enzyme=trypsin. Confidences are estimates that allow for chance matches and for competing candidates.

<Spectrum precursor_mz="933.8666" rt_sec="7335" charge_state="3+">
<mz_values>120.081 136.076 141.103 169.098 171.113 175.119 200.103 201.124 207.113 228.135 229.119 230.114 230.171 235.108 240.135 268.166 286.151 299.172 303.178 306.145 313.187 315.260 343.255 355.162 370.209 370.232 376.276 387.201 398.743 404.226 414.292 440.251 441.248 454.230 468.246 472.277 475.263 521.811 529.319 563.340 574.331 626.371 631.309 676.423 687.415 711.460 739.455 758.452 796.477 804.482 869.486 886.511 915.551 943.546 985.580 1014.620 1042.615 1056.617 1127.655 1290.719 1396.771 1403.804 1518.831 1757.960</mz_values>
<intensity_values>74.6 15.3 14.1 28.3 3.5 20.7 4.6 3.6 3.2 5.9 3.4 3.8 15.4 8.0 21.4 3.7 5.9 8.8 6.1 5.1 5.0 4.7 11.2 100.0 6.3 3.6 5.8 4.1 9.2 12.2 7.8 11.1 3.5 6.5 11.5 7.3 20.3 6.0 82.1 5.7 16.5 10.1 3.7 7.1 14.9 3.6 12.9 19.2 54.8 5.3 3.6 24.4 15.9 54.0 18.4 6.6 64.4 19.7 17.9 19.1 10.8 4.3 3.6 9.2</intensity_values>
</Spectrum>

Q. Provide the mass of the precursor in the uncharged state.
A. Mass (neutral) 2798.578 Da, computed as (m/z − 1.00728) × 3.

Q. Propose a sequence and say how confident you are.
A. {"[TMT6plex]-LADPLGFVPAADIYAAVQAIVATQR": "good"}

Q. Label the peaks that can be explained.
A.
- 120.081: imm. F
- 136.076: imm. Y
- 141.103: internal PA-CO
- 169.098: internal PA
- 171.113: internal LG
- 175.119: y1
- 200.103: internal QA
- 201.124: internal DI-CO
- 207.113: internal YA-CO
- 228.135: internal VQ
- 229.119: internal DI
- 230.114: internal TQ
- 230.171: whole tag
- 235.108: internal YA
- 240.135: internal PAA
- 268.166: internal PLG
- 286.151: y2-NH3
- 299.172: internal AVQ
- 303.178: y2
- 306.145: internal YAA
- 313.187: internal QAI
- 315.260: a1
- 343.255: b1
- 355.162: internal PAAD
- 370.209: internal AAVQ
- 387.201: y3-NH3
- 404.226: y3
- 414.292: b2
- 468.246: internal PAADI
- 475.263: y4
- 529.319: b3
- 574.331: y5
- 626.371: b4
- 631.309: internal PAADIY
- 687.415: y6
- 711.460: a5
- 739.455: b5
- 758.452: y7
- 796.477: b6
- 869.486: y8-NH3
- 886.511: y8
- 915.551: a7
- 943.546: b7
- 985.580: y9
- 1014.620: a8
- 1042.615: b8
- 1056.617: y10
- 1127.655: y11
- 1290.719: y12
- 1396.771: b12
- 1403.804: y13
- 1518.831: y14
- 1757.960: y17

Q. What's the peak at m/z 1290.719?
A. The peak at m/z 1290.719 is the ion y12, which here means the last 12 residues (YAAVQAIVATQR), charge 1+.

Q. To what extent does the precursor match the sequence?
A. The theoretical value, m/z 933.8584, yields a relative error of +8.8 ppm.